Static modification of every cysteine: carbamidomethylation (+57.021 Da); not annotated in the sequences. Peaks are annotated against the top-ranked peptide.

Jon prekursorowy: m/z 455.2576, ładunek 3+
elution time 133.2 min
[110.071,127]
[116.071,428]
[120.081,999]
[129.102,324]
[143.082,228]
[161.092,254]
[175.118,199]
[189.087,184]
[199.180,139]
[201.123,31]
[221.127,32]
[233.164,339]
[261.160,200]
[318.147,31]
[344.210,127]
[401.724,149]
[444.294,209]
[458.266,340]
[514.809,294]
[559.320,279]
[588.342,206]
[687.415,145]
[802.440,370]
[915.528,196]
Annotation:
* 175.118 = y1+
* 444.294 = y4+
* 559.320 = y5+
* 687.415 = y6+
* 344.210 = y6++
* 802.440 = y7+
* 401.724 = y7++
* 915.528 = y8+
* 458.266 = y8++
* 514.809 = y9++
* 588.342 = y10++
* 189.087 = b2+
* 318.147 = b3-H2O+
* 161.092 = a2+
* 233.164 = internal FL-CO
* 261.160 = internal FL
* 120.081 = imm(F)
ID: STFLIDKDGVLR
How sure: 99%
Modifications: none | Chemical formula: C61H102N16O19 | Calculated monoisotopic mass: 1362.7507 Da | Mass error: +0.2 ppm | Matched intensity: 78% | Bonds covered: 8 of 11 | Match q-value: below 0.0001

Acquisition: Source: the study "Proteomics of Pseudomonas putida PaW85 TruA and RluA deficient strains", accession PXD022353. Species sampled: Pseudomonas putida KT2440. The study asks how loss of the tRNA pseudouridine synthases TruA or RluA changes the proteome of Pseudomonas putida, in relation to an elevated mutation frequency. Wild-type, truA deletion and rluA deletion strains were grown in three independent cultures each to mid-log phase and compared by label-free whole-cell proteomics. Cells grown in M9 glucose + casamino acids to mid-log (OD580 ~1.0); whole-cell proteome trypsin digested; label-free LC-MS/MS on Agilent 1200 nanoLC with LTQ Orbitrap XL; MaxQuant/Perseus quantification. The sample: strain: PaW85 (KT2440 isogenic); material: whole cells; genotype: truA deletion; medium: M9 glucose + casamino acids; time: mid-log phase. Enzyme: trypsin. Source instrument: LTQ Orbitrap XL.